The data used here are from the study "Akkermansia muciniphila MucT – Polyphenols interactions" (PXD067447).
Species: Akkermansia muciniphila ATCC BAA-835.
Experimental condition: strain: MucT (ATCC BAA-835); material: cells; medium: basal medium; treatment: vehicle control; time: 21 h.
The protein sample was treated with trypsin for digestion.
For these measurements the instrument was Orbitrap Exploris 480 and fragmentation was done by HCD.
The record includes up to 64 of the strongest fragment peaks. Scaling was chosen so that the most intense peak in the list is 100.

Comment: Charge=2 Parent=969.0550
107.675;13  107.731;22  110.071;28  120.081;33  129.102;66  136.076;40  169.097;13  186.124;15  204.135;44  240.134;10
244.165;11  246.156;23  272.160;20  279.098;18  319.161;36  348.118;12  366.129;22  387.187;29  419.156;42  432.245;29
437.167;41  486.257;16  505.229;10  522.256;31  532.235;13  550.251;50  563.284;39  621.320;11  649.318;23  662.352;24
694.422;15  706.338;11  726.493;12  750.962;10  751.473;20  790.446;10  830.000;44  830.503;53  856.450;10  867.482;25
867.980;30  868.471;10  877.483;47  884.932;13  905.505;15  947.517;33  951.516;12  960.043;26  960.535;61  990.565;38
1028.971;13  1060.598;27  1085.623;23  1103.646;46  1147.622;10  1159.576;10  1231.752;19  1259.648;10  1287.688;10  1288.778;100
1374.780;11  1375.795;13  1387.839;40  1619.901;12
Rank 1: YDSALVGKLISKVMLDGK (strong, 90%)
Formula: C87H149N21O26S | Monoisotopic mass: 1936.0703 Da | Intensity explained: 80% | Bond coverage: 15 of 17 | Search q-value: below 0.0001 | Source protein: Small ribosomal subunit protein uS7 (rpsG, B2UMU3) | Residues: 18-35
Peak identities: 129.10 y1-H2O; 136.08 Imm-Y; 186.12 y2-H2O; 204.14 y2; 272.16 internal SAL; 279.10 b2; 319.16 y3; 348.12 b3-H2O; 366.13 b3; 387.19 internal DSAL; 419.16 b4-H2O; 432.25 y4; 437.17 b4; 522.26 a5; 532.24 b5-H2O; 550.25 b5; 563.28 y5; 621.32 a6; 649.32 b6; 662.35 y6; 694.42 y13++; 706.34 b7; 750.96 y14++; 790.45 y7; 830.00 y16++; 830.50 y16++ isotope; 867.48 b16++; 867.98 b16++ isotope; 877.48 y8; 947.52 b9; 960.04 precursor-H2O++; 960.54 precursor-NH3++; 990.57 y9; 1060.60 b10; 1085.62 y10-H2O; 1103.65 y10; 1147.62 b11; 1231.75 y11; 1288.78 y12; 1374.78 b13; 1375.80 b13 isotope; 1387.84 y13